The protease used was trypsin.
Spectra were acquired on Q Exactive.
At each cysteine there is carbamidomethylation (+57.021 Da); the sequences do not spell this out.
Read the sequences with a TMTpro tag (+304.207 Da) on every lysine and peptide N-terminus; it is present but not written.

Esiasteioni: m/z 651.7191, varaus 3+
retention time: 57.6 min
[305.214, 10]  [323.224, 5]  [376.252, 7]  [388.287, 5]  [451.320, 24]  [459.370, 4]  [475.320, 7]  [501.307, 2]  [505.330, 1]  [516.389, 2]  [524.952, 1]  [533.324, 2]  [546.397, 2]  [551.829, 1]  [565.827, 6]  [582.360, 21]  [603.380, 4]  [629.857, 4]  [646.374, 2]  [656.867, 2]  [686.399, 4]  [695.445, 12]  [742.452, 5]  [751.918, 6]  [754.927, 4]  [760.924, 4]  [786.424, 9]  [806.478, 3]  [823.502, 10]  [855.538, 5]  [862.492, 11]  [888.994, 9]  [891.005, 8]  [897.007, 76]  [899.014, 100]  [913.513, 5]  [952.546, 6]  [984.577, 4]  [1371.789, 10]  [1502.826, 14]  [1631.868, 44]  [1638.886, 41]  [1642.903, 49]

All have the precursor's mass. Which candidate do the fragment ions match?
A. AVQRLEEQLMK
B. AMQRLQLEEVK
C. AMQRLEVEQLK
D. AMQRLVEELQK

A.

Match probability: 99%
Explained peaks: 451.320 y1+; 582.360 y2+; 695.445 y3+; 823.502 y4+; 952.546 y5+; 376.252 b1+; 475.320 b2+; 603.380 b3+; 501.307 b6++; 565.827 b7++; 629.857 b8++; 1371.789 b9+; 686.399 b9++; 1502.826 b10+; 751.918 b10++; 806.478 y4-NH3+; 742.452 b4-NH3+; 855.538 b5-NH3+; 984.577 b6-NH3+; 305.214 intact tag